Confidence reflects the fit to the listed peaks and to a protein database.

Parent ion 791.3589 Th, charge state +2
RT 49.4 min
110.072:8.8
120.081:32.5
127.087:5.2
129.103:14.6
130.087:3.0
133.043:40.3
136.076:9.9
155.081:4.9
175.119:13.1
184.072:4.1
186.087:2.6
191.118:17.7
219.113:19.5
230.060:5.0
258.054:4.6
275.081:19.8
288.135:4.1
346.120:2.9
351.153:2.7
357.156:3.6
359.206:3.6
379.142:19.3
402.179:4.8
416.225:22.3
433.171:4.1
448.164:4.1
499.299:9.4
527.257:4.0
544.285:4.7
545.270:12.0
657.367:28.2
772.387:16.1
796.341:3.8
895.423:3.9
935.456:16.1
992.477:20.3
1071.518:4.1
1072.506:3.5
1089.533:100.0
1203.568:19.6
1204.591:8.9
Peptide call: FAC[Carbamidomethyl]NPGYDLQGPSR 0.99
Chemical formula: C68H100N20O22S
Monoisotopic mass: 1580.7042 Da
Mass error: -0.6 ppm
Intensity explained: 84%
Backbone bonds with an ion: 11 of 13
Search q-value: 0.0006
From protein: Sushi, von Willebrand factor type A, EGF and pentraxin domain-containing protein 1 (DPMN_153624, A0A9D4J685)
Residues the ladder does not order: F1-A2, P12-S13
Assignments:
110.072:8.8 unassigned
120.081:32.5 imm F
127.087:5.2 int PG-28
129.103:14.6 unassigned
130.087:3.0 unassigned
133.043:40.3 imm C(cam)
136.076:9.9 imm Y
155.081:4.9 int PG
175.119:13.1 y1
184.072:4.1 unassigned
186.087:2.6 int QG
191.118:17.7 a2
219.113:19.5 b2
230.060:5.0 unassigned
258.054:4.6 unassigned
275.081:19.8 int C[Carbamidomethyl]N
288.135:4.1 unassigned
346.120:2.9 int AC[Carbamidomethyl]N
351.153:2.7 a3
357.156:3.6 unassigned
359.206:3.6 y3
379.142:19.3 b3
402.179:4.8 unassigned
416.225:22.3 y4
433.171:4.1 int PGYD
448.164:4.1 unassigned
499.299:9.4 unassigned
527.257:4.0 y5-17
544.285:4.7 y5
545.270:12.0 y10(2+)
657.367:28.2 y6
772.387:16.1 y7
796.341:3.8 unassigned
895.423:3.9 unassigned
935.456:16.1 y8
992.477:20.3 y9
1071.518:4.1 y10-18
1072.506:3.5 y10-17
1089.533:100.0 y10
1203.568:19.6 y11
1204.591:8.9 unassigned

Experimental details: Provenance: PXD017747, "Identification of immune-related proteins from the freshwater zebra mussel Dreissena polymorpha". Sampled organism(s): Dreissena polymorpha. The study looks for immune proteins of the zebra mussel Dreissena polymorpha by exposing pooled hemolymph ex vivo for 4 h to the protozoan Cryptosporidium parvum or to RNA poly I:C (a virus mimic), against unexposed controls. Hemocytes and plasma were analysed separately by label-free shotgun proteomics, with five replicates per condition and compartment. The proteins were cleaved with trypsin. Instrument for these spectra: Q Exactive HF.